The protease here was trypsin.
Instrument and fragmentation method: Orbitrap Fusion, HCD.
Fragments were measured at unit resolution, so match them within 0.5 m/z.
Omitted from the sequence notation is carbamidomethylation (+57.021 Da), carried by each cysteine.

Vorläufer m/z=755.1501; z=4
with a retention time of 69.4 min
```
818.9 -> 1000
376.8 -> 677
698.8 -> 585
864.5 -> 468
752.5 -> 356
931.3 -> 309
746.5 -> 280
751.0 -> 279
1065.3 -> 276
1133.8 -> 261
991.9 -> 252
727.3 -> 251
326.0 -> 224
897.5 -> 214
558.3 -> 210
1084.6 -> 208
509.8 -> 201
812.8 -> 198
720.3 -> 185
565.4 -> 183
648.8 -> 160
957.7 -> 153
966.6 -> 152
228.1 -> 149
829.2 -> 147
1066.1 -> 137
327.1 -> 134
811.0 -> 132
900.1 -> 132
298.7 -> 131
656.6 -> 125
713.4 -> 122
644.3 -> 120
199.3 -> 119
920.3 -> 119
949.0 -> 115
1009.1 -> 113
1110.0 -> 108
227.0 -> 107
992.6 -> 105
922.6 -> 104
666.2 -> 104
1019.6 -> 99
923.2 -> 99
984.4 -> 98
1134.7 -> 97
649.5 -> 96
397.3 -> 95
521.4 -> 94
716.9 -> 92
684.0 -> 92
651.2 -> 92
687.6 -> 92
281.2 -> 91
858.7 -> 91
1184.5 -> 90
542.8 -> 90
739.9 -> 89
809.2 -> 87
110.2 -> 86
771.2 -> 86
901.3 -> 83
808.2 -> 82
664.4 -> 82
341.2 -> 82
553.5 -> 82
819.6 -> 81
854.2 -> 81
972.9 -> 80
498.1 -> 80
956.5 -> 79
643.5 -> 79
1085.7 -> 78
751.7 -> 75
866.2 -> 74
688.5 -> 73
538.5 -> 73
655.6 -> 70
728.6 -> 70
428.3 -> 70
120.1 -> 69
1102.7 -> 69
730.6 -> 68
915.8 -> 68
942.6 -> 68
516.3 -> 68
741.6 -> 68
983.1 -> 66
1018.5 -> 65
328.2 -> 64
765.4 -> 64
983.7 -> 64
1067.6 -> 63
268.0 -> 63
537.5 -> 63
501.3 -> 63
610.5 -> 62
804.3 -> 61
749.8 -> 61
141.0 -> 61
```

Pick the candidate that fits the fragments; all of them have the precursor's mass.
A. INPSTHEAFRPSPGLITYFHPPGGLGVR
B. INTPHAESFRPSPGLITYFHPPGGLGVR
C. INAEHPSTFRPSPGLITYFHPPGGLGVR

The peptide is INAEHPSTFRPSPGLITYFHPPGGLGVR (C). The number of matched b and y ions is 19 for A, 20 for B and 24 for C.

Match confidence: 0.99
Assignments:
  110.2 H immonium
  120.1 F immonium
  228.1 b2
  281.2 b3-H2O
  376.8 y8++
  428.3 b4
  501.3 y5
  558.3 y6
  565.4 b5
  644.3 b6-H2O
  746.5 b14++
  751.0 precursor-H2O++++
  752.5 y8
  818.9 y23+++
  864.5 y24+++
  991.9 b18++
  1018.5 y10-H2O
  1019.6 y10-NH3
  1065.3 b19++
  1084.6 y20++
  1133.8 b20++